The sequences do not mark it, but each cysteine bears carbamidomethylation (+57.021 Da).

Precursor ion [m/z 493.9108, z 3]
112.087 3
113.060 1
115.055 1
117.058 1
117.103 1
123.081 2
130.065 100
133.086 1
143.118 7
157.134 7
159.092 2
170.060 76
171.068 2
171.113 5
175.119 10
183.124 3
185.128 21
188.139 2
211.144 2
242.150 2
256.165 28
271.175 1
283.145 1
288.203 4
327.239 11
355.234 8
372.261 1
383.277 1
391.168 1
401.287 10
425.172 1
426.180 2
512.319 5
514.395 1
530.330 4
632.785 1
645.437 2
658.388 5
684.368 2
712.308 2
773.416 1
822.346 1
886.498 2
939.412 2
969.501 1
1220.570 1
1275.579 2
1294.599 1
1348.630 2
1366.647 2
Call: IAAVWLDGAELLR with an iron(III) ion in place of three protons (+52.911 Da) (unlocalised) 85%; or something unlisted 15%
Neutral mass: 1478.711 Da
Matched peaks:
112.087 3 Imm-R-NH3
113.060 1 ?
115.055 1 ?
117.058 1 ?
117.103 1 ?
123.081 2 ?
130.065 100 ?
133.086 1 ?
143.118 7 ?
157.134 7 a2
159.092 2 Imm-W
170.060 76 ?
171.068 2 ?
171.113 5 ?
175.119 10 y1
183.124 3 ?
185.128 21 b2
188.139 2 ?
211.144 2 ?
242.150 2 AAV internal
256.165 28 b3
271.175 1 y2-NH3
283.145 1 ?
288.203 4 y2
327.239 11 a4
355.234 8 b4
372.261 1 ?
383.277 1 y3-H2O
391.168 1 ?
401.287 10 y3
425.172 1 ?
426.180 2 ?
512.319 5 y4-H2O
514.395 1 ?
530.330 4 y4
632.785 1 ?
645.437 2 ?
658.388 5 y6
684.368 2 ?
712.308 2 ?
773.416 1 ?
822.346 1 ?
886.498 2 ?
939.412 2 y8
969.501 1 ?
1220.570 1 ?
1275.579 2 ?
1294.599 1 ?
1348.630 2 y12-H2O
1366.647 2 ?

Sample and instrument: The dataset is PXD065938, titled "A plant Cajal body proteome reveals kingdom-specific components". The sample under study is from Nicotiana benthamiana. Recorded for this sample: material: leaf; extract: streptavidin-enriched biotinylated proteins; treatment: biotin labelling; method: Q Exactive HF, top7; pooled peak list. The protease used was trypsin. These are deconvoluted peaks, so an ion of higher charge, the precursor included, can appear at its 1+ m/z.